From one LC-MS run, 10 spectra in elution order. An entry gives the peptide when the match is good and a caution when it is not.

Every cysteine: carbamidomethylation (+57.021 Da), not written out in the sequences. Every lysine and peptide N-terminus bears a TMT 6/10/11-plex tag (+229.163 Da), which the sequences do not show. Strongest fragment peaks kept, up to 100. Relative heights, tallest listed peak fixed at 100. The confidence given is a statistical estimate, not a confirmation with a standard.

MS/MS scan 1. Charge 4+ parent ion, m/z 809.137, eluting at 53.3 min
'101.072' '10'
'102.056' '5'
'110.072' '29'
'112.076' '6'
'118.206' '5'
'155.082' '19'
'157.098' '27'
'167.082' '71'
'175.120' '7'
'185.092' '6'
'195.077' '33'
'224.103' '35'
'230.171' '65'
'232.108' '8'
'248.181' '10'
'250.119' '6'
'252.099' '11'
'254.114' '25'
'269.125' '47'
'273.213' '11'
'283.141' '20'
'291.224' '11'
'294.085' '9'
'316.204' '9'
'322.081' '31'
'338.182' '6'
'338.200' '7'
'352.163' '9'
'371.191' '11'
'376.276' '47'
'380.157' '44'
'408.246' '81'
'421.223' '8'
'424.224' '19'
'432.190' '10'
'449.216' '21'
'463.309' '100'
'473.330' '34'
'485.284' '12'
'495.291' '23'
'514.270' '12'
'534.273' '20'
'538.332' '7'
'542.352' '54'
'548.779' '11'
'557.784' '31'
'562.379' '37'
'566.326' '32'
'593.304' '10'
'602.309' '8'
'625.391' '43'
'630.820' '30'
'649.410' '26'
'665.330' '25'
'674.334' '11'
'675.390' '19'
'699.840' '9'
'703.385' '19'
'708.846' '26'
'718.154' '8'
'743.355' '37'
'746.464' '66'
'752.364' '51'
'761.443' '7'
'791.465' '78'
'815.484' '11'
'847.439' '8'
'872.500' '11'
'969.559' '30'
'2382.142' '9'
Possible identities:
#1 GAHAHSGPT[Phospho]SAGSSSVPSPGQPGS[Phospho]PSVSK, moderate, 65%
#2 GAHAHSGPTSAGS[Phospho]SSVPSPGQPGS[Phospho]PSVSK, very weak, 10%
#3 GAHAHSGPTS[Phospho]AGSSSVPSPGQPGS[Phospho]PSVSK, very weak, 10%
#4 GAHAHSGPTSAGSS[Phospho]SVPSPGQPGS[Phospho]PSVSK, very weak, 5%
Assignments, assuming the first: Q immonium (101.072); H immonium (110.072); int. GP (155.082); int. PS-CO (157.098); int. PS-H2O (167.082); int. PS (185.092); intact tag (230.171); int. PGQ (283.141); y4-H2O++ (316.204); int. PGS[Phospho] (322.081); int. SSVP (371.191); y1 (376.276); y6-H3PO4++ (408.246); b7++ (424.224); y2 (463.309); y8-H3PO4++ (485.284); b3 (495.291); b9-H3PO4++ (514.270); y8++ (534.273); a4 (538.332); b10-H3PO4++ (557.784); y3 (562.379); b4 (566.326); b11-H3PO4++ (593.304); y4 (649.410); b13-H3PO4++ (665.330); a5 (675.390); b5 (703.385); b14-H3PO4++ (708.846); y5 (746.464); b15-H3PO4++ (752.364); y6-H3PO4 (815.484); b7 (847.439); y7-H3PO4 (872.500); y8-H3PO4 (969.559)

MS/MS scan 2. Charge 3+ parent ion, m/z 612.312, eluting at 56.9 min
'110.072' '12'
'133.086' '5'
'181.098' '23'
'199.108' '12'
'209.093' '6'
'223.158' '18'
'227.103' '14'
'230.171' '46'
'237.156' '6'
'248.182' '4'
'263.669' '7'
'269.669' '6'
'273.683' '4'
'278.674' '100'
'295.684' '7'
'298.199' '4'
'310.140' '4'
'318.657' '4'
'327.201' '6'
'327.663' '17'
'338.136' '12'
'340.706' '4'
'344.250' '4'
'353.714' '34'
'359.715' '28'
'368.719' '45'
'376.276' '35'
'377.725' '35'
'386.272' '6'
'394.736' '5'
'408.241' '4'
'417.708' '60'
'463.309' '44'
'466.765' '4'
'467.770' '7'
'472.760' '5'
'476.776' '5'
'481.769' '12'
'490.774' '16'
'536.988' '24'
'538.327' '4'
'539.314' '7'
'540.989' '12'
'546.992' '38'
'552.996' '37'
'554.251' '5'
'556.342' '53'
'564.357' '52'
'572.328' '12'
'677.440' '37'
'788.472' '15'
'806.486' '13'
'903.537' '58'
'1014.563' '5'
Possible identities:
#1 RST[Phospho]PT[Phospho]PELTSK, strong, 95%
#2 RS[Phospho]TPT[Phospho]PELTSK, very weak, 5%
Cleavages seen: 9 of 10
Assignments, assuming the first: int. PE-CO (199.108); int. PE-H2O (209.093); int. PE (227.103); intact tag (230.171); b2++ (237.156); b3-H3PO4++ (278.674); b3-H2O++ (318.657); b4-H3PO4++ (327.201); b3++ (327.663); y1 (376.276); b1 (386.272); y5-H2O++ (394.736); b5-H3PO4++ (417.708); y2 (463.309); b3-H3PO4 (556.342); y3 (564.357); y4 (677.440); y5-H2O (788.472); y5 (806.486); y6 (903.537)

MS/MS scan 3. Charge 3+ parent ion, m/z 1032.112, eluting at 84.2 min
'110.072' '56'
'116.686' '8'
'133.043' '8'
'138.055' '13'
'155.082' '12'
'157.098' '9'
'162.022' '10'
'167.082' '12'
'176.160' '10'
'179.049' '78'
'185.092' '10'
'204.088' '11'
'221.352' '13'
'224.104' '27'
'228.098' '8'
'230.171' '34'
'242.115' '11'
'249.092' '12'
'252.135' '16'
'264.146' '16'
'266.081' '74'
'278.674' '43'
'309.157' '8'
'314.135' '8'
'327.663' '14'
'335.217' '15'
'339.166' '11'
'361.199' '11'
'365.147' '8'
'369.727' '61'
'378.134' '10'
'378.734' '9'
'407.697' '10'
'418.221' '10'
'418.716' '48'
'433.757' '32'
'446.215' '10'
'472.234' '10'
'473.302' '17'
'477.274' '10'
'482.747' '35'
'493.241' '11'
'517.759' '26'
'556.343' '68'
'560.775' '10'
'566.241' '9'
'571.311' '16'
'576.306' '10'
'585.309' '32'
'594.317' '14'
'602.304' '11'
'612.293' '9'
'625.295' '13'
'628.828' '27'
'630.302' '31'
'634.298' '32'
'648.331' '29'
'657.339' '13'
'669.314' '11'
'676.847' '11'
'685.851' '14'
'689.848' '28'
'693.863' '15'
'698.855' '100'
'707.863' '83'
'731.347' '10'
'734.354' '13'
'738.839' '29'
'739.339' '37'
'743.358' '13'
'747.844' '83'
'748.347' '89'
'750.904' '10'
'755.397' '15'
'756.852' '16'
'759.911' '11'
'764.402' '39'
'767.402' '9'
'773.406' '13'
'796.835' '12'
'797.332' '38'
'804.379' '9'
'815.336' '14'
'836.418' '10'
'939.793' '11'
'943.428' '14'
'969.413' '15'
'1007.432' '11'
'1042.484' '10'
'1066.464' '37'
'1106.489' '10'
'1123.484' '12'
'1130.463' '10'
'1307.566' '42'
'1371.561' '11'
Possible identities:
#1 SRT[Phospho]LS[Phospho]QSSESGTLPSGPPGHTM[Oxidation]EVSC, moderate, 80%
#2 S[Phospho]RTLS[Phospho]QSSESGTLPSGPPGHTM[Oxidation]EVSC, very weak, 10%
Assignments, assuming the first: H immonium (110.072); C(cam) immonium (133.043); y1 (179.049); int. PSG-H2O (224.104); intact tag (230.171); int. PSG (242.115); int. GPP (252.135); y2 (266.081); b3-H3PO4++ (278.674); int. GPPG (309.157); b3++ (327.663); b4-H3PO4++ (335.217); int. PSGP (339.166); y3 (365.147); int. TM[Oxidation]E (378.134); b5-H3PO4++ (418.716); b2 (473.302); b6-H3PO4++ (482.747); int. PSGPPG (493.241); b3-H3PO4 (556.343); b7-H2O++ (566.241); b9-H3PO4++ (634.298); b12-H3PO4++ (756.852); b4 (767.402); b12-H2O++ (796.835); b12-NH3++ (797.332); y7-CH4SO (815.336); b5-H3PO4 (836.418); y9-CH4SO (969.413); y10-CH4SO (1066.464); y11-CH4SO (1123.484); y10 (1130.463); y13-CH4SO (1307.566); y13 (1371.561)

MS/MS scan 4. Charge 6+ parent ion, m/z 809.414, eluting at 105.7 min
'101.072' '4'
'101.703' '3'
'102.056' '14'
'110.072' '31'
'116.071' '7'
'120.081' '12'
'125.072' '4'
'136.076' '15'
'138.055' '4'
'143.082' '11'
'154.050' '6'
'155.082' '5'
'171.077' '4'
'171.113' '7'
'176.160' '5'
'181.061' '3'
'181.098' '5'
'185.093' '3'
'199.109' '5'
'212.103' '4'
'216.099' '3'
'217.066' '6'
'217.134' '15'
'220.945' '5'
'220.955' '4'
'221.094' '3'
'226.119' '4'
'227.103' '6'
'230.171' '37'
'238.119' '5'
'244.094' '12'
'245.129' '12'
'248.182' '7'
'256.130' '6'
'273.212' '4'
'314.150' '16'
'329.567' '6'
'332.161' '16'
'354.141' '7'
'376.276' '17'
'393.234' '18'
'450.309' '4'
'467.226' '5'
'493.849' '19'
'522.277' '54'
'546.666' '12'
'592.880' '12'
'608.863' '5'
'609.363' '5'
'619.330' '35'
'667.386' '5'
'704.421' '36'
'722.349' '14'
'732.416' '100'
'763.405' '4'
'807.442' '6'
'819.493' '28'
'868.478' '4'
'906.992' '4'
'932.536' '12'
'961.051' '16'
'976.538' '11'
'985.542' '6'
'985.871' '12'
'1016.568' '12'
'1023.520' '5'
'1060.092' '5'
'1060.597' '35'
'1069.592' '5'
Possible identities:
#1 YEPIPFSASM[Oxidation]NESTPTGITDHIAQGPEPNLEES[Phospho]PKRK, strong, 90%
Cleavages seen: 8 of 36
Assignments: Q immonium (101.072); E immonium (102.056); H immonium (110.072); F immonium (120.081); Y immonium (136.076); int. GP (155.082); int. GI (171.113); int. TP-H2O (181.098); int. TP (199.109); int. PN (212.103); int. NE-CO (216.099); int. PF-CO (217.134); int. EP (227.103); intact tag (230.171); int. PTG-H2O (238.119); int. NE (244.094); int. PF (245.129); int. PTG (256.130); int. PFS-H2O (314.150); y4+++ (329.567); int. PFS (332.161); int. TDH (354.141); y1 (376.276); b1 (393.234); int. ITDH (467.226); y4++ (493.849); b2 (522.277); y6-H3PO4++ (592.880); b3 (619.330); a4 (704.421); b4 (732.416); y10-H3PO4++ (819.493); y10++ (868.478); y12-H3PO4++ (932.536); y13-H3PO4++ (961.051); b6 (976.538); y15-H3PO4++ (1060.597)

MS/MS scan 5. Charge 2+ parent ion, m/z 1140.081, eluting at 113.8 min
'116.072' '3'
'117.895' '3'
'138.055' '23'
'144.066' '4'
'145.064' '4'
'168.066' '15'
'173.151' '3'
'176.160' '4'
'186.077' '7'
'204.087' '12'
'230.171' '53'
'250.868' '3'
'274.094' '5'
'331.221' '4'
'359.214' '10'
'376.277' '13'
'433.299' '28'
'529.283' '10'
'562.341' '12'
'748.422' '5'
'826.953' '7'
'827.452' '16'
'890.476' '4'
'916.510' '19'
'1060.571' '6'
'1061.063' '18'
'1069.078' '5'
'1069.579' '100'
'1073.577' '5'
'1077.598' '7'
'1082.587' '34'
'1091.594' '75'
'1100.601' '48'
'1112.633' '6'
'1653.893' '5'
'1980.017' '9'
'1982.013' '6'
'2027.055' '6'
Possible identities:
#1 ETS[Phospho]PTRGEPVPAWEGK, strong, 90%
#2 ET[Phospho]SPTRGEPVPAWEGK, very weak, 10%
Cleavages seen: 8 of 15
Assignments, assuming the first: intact tag (230.171); a1 (331.221); b1 (359.214); y1 (376.277); y2 (433.299); b3-H3PO4 (529.283); y3 (562.341); y4 (748.422); y13++ (826.953); y6 (916.510); y8 (1112.633)

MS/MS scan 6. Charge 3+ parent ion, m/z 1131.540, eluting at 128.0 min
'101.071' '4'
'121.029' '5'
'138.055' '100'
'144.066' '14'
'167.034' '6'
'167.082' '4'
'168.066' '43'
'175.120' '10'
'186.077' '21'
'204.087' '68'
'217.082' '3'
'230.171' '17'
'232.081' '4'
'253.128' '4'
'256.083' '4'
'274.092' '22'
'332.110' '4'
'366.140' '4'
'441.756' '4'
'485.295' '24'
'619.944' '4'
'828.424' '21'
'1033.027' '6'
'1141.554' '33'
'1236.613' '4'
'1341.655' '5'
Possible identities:
#1 ATT[Phospho]PQLTDVSEDLDQQSLPSEPEEALNR, weak, 40%
#2 AT[Phospho]TPQLTDVSEDLDQQSLPSEPEEALNR, very weak, 10%
#3 ATTPQLT[Phospho]DVSEDLDQQSLPSEPEEALNR, very weak, 5%
#4 another sequence or form, weak, 45%
Assignments, assuming the first: Q immonium (101.071); y1 (175.120); intact tag (230.171); int. SED (332.110); b3-H3PO4 (485.295); y7 (828.424); y10 (1141.554); b9 (1236.613)

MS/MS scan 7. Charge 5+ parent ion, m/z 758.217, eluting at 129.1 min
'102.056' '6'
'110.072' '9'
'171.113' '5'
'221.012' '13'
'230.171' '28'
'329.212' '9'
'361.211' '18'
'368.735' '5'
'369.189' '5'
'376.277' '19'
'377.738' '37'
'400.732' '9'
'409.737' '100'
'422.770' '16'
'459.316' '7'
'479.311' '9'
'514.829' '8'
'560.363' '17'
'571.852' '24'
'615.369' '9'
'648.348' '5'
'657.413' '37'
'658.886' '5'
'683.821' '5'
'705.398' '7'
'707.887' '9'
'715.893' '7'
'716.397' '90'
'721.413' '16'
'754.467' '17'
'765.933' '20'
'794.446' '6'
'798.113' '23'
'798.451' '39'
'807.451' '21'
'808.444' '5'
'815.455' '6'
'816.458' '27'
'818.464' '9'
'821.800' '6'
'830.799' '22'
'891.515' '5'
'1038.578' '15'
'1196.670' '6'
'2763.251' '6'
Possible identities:
#1 KQELANSSDVTLPDRPLS[Phospho]PPLTAPPTM[Oxidation]K, weak, 60%
#2 KQELANSSDVT[Phospho]LPDRPLSPPLTAPPTM[Oxidation]K, very weak, 30%
Assignments, assuming the first: E immonium (102.056); intact tag (230.171); y4-CH4SO++ (329.212); y4++ (361.211); int. PDR (369.189); y1 (376.277); y5-CH4SO++ (377.738); y5-H2O++ (400.732); y5++ (409.737); b3++ (422.770); y2-CH4SO (459.316); b4++ (479.311); b5++ (514.829); y3-CH4SO (560.363); b6++ (571.852); b7++ (615.369); y4-CH4SO (657.413); b8++ (658.886); b9-NH3++ (707.887); b9++ (716.397); y4 (721.413); y5-CH4SO (754.467); b10++ (765.933); b11-H2O++ (807.451); b11++ (816.458); y5 (818.464); b18-H3PO4++ (1196.670)

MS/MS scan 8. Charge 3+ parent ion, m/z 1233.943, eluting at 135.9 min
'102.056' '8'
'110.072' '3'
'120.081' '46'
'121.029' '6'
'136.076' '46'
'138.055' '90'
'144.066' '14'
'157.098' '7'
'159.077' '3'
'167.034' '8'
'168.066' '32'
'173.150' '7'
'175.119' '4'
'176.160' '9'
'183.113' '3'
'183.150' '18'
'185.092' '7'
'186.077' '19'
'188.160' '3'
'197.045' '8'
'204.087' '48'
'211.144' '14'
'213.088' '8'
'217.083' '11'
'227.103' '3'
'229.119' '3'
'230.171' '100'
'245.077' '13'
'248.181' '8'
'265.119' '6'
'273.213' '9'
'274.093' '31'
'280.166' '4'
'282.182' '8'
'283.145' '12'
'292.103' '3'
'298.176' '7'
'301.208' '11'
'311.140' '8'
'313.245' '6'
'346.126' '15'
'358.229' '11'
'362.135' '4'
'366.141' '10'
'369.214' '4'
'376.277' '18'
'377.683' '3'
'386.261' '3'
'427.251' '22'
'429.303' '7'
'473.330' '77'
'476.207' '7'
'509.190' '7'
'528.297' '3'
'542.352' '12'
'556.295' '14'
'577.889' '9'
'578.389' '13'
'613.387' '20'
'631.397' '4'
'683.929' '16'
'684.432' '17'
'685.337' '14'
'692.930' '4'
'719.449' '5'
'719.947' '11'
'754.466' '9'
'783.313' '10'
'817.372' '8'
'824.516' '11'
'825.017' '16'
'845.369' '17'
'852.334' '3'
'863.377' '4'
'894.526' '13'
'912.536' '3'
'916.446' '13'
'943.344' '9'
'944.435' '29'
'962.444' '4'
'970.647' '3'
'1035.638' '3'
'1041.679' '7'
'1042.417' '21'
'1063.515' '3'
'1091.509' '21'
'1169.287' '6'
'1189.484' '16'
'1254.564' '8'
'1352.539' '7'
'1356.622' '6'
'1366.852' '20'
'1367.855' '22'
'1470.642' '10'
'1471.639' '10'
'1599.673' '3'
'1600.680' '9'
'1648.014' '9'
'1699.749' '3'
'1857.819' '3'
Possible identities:
#1 AGS[Phospho]EECVFYTDEVASPLAPDLAKAS[Phospho]PK, very strong, 99%
Cleavages seen: 9 of 26
Assignments: E immonium (102.056); F immonium (120.081); Y immonium (136.076); int. SP-CO (157.098); int. AS (159.077); int. PL-CO (183.150); int. SP (185.092); int. PL (211.144); int. PD (213.088); int. TD (217.083); int. EV (229.119); intact tag (230.171); int. DE (245.077); int. YT (265.119); a1 (273.213); int. SPL-H2O (280.166); int. PLA (282.182); int. FY-CO (283.145); int. SPL (298.176); b1 (301.208); int. FY (311.140); int. TDE (346.126); b2 (358.229); int. ASPL (369.214); y1 (376.277); b3-H3PO4 (427.251); int. AK (429.303); y2 (473.330); int. YTDE (509.190); y3-H3PO4 (542.352); b4-H3PO4 (556.295); y7-H3PO4++ (577.889); y7-H3PO4++ M+1 (578.389); y4-H3PO4 (613.387); y9-H3PO4++ (683.929); y9-H3PO4++ M+1 (684.432); b5-H3PO4 (685.337); y10-H3PO4++ (719.449); int. PDLAK (754.466); b5 (783.313); y12-H3PO4++ (824.516); y12-H3PO4++ M+1 (825.017); b6-H3PO4 (845.369); b6 (943.344); b7-H3PO4 (944.435); y5-H3PO4 (970.647); y6-H3PO4 (1041.679); b7 (1042.417); b8-H3PO4 (1091.509); b8 (1189.484); b9-H3PO4 (1254.564); b9 (1352.539); y9-H3PO4 (1366.852); y9-H3PO4 M+1 (1367.855); b11-H3PO4 (1470.642); b11-H3PO4 M+1 (1471.639); b12-H3PO4 (1599.673); y12-H3PO4 (1648.014)

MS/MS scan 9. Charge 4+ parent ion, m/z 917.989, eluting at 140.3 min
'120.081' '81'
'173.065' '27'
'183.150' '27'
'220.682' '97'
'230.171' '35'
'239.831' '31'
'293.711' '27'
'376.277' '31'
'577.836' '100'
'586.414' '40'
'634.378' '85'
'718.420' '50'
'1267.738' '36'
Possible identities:
#1 HKSDVEIPATVTAFSFEDDSAPLS[Phospho]PLK, weak, 40%
#2 HKSDVEIPATVTAFS[Phospho]FEDDSAPLSPLK, very weak, 5%
#3 HKSDVEIPATVTAFSFEDDS[Phospho]APLSPLK, very weak, 5%
#4 another sequence or form, weak, 50%
Assignments, assuming the first: F immonium (120.081); intact tag (230.171); y3++ (293.711); y1 (376.277); b6++ (577.836); y3 (586.414); b7++ (634.378); b9++ (718.420); b7 (1267.738)

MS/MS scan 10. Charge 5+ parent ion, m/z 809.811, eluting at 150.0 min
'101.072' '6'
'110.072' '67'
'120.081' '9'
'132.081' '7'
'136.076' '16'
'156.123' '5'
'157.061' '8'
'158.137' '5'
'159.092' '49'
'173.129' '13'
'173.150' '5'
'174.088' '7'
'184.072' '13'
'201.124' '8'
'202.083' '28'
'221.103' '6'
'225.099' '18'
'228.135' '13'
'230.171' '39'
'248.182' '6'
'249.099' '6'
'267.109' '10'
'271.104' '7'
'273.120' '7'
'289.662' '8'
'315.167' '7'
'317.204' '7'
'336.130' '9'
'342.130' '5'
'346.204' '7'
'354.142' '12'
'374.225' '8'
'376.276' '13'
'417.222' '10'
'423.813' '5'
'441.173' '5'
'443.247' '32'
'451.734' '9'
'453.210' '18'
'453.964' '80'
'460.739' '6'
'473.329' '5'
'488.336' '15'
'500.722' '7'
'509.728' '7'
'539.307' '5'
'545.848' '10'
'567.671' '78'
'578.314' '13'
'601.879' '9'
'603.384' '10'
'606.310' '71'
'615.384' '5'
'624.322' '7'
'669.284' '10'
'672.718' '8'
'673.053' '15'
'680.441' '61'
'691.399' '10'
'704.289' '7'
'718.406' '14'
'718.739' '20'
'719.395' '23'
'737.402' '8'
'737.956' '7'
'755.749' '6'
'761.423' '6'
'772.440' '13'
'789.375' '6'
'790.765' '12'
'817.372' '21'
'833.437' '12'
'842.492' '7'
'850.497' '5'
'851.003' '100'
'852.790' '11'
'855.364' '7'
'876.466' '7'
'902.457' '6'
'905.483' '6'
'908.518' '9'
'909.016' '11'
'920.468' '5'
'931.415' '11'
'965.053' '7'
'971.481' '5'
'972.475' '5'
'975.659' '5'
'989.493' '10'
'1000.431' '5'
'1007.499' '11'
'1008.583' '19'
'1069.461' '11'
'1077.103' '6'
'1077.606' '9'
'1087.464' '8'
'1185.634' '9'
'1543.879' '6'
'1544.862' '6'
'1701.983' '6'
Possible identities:
#1 SGS[Phospho]YLNSSINSAWSEHSLDPEDIRDELKK, very strong, 99%
Cleavages seen: 17 of 28
Assignments: H immonium (110.072); Y immonium (136.076); W immonium (159.092); int. SI-CO (173.129); int. NS-CO (174.088); int. NS-H2O (184.072); int. SI (201.124); int. NS (202.083); int. HS (225.099); int. LN (228.135); intact tag (230.171); int. EH-H2O (249.099); int. EH (267.109); int. NSA (273.120); int. LNS (315.167); b1 (317.204); int. SEH-H2O (336.130); int. DPE (342.130); int. SEH (354.142); b2 (374.225); y1 (376.276); y3++ (423.813); int. SEHS (441.173); b3-H3PO4 (443.247); int. HSLD (453.210); y7+++ (453.964); y4++ (488.336); y5++ (545.848); y10+++ (567.671); b4-H3PO4 (606.310); y6-NH3++ (615.384); y13+++ (672.718); y13+++ M+1 (673.053); y7++ (680.441); b4 (704.289); y14+++ (718.406); y14+++ M+1 (718.739); b5-H3PO4 (719.395); y8++ (737.956); y15+++ (761.423); a5 (789.375); b5 (817.372); b6-H3PO4 (833.437); y10-NH3++ (842.492); y10++ (851.003); y11++ (908.518); y11++ M+1 (909.016); b7-H3PO4 (920.468); b6 (931.415); y12++ (965.053); y4 (975.659); b7-H2O (1000.431); b8-H3PO4 (1007.499); y13++ (1008.583); y14++ (1077.103); y14++ M+1 (1077.606); b8-H2O (1087.464)

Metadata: Sampled organism(s): Mus musculus. Conditions of this sample: method: TMT labelled, phosphopeptide enrichment, LC-MS/MS. The proteins had been digested by trypsin. MS2 fragmentation method: HCD.